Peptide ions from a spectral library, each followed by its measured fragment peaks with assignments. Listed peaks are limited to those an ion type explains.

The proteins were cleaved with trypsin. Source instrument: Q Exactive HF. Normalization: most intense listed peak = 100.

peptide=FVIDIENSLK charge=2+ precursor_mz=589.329
84.045; 4.02 [Imm-E-H2O] / 84.082; 7.76 [Imm-K-NH3] / 86.097; 66.99 [Imm-L/I] / 102.055; 3.88 [Imm-E]
120.081; 78.61 [Imm-F] / 129.102; 19.20 [y1-H2O] / 130.086; 7.18 [y1-NH3] / 147.113; 16.49 [y1]
173.129; 3.48 [internal SL-CO] / 183.113; 2.38 [internal SL-H2O] / 185.165; 6.00 [internal VI-CO] / 201.123; 6.57 [internal SL]
213.160; 3.25 [internal VI] / 219.149; 100.00 [a2] / 229.119; 5.34 [internal ID] / 242.187; 3.14 [y2-H2O]
247.144; 37.67 [b2] / 260.197; 18.82 [y2] / 342.204; 2.09 [internal IDI] / 347.229; 5.29 [y3]
461.273; 8.42 [y4] / 572.307; 1.96 [y5-H2O] / 703.398; 17.07 [y6] / 818.426; 31.88 [y7]
913.496; 1.95 [y8-H2O] / 914.487; 2.97 [y8-NH3] / 931.509; 51.03 [y8] / 1030.577; 4.21 [y9]
ID confidence: 99%